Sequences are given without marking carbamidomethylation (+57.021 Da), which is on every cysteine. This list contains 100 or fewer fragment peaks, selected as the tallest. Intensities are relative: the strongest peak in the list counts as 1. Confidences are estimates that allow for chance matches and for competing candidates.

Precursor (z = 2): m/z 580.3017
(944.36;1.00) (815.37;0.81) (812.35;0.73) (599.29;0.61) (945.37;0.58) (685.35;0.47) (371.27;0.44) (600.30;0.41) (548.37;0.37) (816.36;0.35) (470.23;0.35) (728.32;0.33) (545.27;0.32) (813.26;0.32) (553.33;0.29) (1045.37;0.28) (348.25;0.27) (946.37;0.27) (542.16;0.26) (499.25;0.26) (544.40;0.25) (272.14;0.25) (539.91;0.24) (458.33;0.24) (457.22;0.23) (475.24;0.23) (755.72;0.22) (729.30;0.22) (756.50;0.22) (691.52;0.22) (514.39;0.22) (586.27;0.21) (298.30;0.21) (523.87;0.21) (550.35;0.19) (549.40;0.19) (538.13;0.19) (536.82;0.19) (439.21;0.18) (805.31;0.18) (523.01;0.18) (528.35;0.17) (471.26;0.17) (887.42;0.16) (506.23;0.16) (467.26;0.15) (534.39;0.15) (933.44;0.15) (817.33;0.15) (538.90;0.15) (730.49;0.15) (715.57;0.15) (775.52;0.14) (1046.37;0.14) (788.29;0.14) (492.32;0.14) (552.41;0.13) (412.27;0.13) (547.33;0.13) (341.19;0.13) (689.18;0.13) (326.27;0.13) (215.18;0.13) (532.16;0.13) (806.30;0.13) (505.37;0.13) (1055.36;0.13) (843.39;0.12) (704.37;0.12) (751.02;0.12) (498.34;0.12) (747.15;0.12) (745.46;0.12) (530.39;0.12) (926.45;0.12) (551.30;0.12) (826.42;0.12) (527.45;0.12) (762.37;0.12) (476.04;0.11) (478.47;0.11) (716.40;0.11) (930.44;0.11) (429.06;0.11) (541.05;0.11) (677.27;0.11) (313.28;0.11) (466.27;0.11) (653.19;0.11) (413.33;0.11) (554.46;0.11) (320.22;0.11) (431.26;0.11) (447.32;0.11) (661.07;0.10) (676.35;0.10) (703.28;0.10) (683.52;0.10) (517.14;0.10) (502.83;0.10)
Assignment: SAASSAVSSVGAR[Label:13C(6)15N(4)] (fairly high)
Modifications: a heavy SILAC label on R13
Calculated mass: 1158.5868 Da
Matched intensity: 8%
Bond coverage: 7 of 12
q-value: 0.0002
Measured neutral mass: 1158.589 Da
Residues whose order the peaks leave open: S1-A3, S5-A6, G11-R13
Fragment matches:
- y3+, 313.28
- y4+, 412.27
- y5+, 499.25
- y6+, 586.27
- y7+, 685.35
- y9+, 843.39
- y10+, 930.44
- b6+, 475.24

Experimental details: The material is from Homo sapiens. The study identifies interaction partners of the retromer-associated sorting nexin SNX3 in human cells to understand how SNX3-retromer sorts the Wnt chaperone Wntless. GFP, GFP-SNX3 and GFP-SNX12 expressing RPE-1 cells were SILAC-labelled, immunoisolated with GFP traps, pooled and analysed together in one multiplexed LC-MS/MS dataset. Recorded for this sample: strain: RPE-1; material: cell lysate; extract: GFP nanotrap immunoprecipitation; silac channels: GFP (light), GFP-SNX3 (medium), GFP-SNX12 (heavy). Protease used: trypsin. The spectra come from LTQ Orbitrap Velos, and fragmentation was by CID. Fragment m/z values are accurate only to about 0.5.